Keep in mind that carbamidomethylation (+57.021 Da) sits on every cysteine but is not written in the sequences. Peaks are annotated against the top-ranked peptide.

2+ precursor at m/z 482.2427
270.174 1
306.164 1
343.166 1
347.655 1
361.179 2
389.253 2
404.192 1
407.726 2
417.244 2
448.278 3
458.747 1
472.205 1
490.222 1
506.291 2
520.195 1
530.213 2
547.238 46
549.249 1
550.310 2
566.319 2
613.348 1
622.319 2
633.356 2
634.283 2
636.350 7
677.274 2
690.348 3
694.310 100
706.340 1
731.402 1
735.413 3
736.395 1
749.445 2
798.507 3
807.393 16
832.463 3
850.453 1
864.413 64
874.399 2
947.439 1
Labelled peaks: y3 361.179; y4 490.222; y5 547.238; y6 694.310; y6++ 347.655; y7 807.393; y7++ 404.192; y8 864.413; b3 270.174; b4 417.244; y3-H2O 343.166; y4-H2O 472.205; y5-NH3 530.213; y6-NH3 677.274; a4 389.253
Hits:
1) VGIFGEDAR, probability 0.99
PTMs: none
Protein: Probable beta-glucosidase E (PDIGIT_LOCUS1362, A0A9W4U620)
Position in protein: 534-542

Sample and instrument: The material is from Periconia digitata. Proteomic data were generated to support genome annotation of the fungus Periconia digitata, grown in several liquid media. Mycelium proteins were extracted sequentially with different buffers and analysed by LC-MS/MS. Recorded for this sample: strain: Y3 (CNCM I-4278); material: mycelium. Proteins were subjected to digestion with trypsin. Instrument used: timsTOF Pro.